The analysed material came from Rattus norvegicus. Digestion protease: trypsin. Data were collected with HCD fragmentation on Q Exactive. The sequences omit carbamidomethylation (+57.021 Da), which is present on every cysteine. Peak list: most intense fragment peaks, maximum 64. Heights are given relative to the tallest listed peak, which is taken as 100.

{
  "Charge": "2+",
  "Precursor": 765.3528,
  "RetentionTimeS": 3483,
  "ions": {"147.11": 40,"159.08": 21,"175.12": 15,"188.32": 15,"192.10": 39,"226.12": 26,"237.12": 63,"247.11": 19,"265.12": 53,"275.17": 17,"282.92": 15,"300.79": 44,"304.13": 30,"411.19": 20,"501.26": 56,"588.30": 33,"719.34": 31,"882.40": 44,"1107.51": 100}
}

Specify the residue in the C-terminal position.
K = lysine.

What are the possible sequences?
YTGTPQYMSPEQK (very strong, 99%)

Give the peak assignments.
147.11: y(1)
275.17: y(2)
501.26: y(4)
588.30: y(5)
719.34: y(6)
882.40: y(7)
1107.51: y(9)
265.12: b(2)
247.11: b(2)-H2O
304.13: b(3)-H2O
237.12: a(2)
159.08: int(TG)
226.12: int(PQ)